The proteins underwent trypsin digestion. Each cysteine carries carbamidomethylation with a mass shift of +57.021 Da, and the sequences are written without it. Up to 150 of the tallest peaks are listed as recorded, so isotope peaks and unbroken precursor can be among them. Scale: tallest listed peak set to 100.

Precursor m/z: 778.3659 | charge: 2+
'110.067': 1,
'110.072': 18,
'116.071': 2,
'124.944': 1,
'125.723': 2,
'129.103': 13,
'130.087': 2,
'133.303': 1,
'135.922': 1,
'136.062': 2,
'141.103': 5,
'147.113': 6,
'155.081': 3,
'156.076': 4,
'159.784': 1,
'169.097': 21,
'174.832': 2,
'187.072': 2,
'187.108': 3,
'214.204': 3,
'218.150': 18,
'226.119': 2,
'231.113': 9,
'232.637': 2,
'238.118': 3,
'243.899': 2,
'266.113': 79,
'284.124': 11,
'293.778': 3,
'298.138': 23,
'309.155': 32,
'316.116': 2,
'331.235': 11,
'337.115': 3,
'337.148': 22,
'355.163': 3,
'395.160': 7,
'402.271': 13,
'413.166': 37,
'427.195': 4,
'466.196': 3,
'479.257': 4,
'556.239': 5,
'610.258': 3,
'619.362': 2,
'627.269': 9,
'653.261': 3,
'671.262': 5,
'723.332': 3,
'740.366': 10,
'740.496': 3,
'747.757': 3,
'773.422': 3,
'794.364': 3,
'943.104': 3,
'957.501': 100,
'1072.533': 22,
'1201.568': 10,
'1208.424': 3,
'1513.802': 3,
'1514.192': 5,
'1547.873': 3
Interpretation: EGPAEDPSNQEAIAK
Confidence: 99%
PTMs: none
Chemical formula: C64H102N18O27
Calculated monoisotopic mass: 1554.7162 Da
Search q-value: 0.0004
Observed mass: 1554.717 Da
Assignments: y1-H2O = 129.103, y1-NH3 = 130.087, int. PA-CO = 141.103, y1 = 147.113, int. GP = 155.081, int. PA = 169.097, b2 = 187.072, y2 = 218.150, int. GPA = 226.119, b3-H2O = 266.113, b3 = 284.124, int. PAE = 298.138, int. AED = 316.116, y3 = 331.235, b4-H2O = 337.148, b4 = 355.163, y4 = 402.271, int. PAED = 413.166, int. PSNQ = 427.195, b5-H2O = 466.196, y9++ = 479.257, int. PSNQE = 556.239, y7 = 773.422, y9 = 957.501, y10 = 1072.533, y11 = 1201.568